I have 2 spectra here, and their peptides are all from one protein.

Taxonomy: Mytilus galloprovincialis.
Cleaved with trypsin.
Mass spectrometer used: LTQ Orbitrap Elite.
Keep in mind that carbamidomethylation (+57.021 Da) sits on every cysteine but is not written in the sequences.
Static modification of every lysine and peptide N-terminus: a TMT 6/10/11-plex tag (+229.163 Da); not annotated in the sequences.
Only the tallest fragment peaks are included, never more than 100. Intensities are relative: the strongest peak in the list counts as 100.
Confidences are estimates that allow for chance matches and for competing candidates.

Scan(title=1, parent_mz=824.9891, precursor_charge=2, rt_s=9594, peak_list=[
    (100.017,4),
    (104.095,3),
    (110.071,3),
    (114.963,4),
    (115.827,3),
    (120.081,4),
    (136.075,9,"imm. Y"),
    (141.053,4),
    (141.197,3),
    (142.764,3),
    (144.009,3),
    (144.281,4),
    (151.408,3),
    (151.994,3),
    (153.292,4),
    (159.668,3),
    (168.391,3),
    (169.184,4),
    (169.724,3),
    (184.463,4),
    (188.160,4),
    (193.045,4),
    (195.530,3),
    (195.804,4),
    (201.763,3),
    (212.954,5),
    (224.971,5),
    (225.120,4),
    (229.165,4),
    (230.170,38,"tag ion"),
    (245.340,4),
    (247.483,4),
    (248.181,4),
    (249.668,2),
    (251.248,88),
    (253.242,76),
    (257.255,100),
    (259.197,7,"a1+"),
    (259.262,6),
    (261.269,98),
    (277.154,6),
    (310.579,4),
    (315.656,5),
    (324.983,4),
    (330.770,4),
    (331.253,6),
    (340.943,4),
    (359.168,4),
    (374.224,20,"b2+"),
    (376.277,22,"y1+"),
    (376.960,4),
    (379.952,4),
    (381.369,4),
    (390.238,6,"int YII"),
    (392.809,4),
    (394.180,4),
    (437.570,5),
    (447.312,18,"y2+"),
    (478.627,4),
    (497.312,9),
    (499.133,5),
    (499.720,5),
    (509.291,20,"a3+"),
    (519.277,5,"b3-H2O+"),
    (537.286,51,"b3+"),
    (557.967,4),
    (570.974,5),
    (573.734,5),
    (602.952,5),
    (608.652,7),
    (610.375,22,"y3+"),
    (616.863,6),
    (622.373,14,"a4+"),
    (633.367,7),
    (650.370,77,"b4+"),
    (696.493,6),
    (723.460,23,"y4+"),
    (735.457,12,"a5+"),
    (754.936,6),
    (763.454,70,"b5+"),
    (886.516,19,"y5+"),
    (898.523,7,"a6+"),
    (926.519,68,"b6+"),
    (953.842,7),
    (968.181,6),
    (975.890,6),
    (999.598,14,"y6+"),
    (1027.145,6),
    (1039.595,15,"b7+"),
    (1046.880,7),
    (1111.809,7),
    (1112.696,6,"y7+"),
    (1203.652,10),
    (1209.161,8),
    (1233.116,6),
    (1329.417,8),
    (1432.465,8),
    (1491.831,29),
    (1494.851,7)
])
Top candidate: GSYIIYIYAK
ID confidence: 0.99

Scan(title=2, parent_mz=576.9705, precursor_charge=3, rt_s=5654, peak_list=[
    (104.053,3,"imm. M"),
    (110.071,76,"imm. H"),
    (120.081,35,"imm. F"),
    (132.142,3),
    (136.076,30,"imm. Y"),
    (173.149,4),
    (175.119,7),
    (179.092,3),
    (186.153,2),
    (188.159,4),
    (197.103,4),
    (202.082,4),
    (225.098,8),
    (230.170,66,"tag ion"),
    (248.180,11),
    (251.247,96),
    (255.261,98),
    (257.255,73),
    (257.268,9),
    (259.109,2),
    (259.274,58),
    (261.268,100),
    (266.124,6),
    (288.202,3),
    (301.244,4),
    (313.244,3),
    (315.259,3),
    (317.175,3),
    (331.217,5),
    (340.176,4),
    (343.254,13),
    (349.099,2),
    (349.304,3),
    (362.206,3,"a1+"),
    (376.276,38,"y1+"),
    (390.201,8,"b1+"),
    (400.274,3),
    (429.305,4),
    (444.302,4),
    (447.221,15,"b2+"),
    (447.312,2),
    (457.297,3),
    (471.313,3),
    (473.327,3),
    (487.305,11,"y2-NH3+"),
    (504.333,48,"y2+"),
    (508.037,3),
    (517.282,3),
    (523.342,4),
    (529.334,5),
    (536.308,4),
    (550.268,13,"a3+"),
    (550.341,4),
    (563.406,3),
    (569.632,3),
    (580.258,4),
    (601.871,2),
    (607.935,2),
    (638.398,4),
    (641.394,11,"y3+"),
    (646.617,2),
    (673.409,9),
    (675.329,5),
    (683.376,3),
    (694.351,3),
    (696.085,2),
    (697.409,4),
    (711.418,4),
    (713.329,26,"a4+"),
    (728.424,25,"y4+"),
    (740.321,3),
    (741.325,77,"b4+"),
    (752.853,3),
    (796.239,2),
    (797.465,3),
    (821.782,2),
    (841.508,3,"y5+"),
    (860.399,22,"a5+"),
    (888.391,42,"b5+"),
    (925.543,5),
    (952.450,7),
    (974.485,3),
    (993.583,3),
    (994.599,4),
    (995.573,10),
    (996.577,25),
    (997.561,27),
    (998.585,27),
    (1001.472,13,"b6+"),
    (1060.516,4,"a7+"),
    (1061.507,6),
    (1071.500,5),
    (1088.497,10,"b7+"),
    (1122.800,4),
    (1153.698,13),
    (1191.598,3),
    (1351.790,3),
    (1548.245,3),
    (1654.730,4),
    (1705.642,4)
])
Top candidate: CGMYFISHQK
ID confidence: 0.99

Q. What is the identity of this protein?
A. Transglutaminase-like domain-containing protein (MGAL_10B086807, A0A8B6H439).

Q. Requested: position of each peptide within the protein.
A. CGMYFISHQK (246-255), GSYIIYIYAK (926-935).

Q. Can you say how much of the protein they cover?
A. Coverage = 20/1306 residues = 2%.